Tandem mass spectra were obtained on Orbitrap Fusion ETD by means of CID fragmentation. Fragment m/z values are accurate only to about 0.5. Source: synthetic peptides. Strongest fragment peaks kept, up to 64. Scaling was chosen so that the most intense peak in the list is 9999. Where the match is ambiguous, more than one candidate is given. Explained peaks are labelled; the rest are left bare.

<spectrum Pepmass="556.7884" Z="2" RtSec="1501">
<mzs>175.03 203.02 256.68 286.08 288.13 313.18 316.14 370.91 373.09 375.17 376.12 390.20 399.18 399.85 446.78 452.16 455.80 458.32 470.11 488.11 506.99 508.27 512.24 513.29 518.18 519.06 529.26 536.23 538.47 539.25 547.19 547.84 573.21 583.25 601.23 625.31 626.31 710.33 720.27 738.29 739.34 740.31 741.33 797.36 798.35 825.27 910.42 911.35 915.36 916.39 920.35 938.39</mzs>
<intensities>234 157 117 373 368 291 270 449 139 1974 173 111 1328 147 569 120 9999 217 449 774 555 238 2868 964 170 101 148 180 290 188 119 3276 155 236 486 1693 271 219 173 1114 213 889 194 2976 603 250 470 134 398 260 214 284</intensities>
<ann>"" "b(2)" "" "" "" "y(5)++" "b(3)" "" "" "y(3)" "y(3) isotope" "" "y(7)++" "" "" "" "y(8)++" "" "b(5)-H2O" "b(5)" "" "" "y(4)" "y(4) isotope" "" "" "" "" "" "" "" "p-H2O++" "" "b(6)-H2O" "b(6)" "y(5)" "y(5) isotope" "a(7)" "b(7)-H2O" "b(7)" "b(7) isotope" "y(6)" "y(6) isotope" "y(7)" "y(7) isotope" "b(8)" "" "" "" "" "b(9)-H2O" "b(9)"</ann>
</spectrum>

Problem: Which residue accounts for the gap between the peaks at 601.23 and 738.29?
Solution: A difference of 137.06 is observed; it matches histidine (H), residue mass 137.06.

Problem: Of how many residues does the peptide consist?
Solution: A total of 10 residues.

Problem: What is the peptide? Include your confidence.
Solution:
1. SDLGDIHSIR (confident)

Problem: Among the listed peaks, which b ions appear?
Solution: b2, b3, b5, b6, b7, b8 and b9.

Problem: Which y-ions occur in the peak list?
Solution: y3, y4, y5, y6, y7 and y8.

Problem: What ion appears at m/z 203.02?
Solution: For m/z 203.02, the assignment is b(2): the first 2 residues (SD), charge 1+.

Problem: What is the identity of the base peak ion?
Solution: m/z 455.80 is due to y(8)++, that is, the last 8 residues (LGDIHSIR), charge 2+.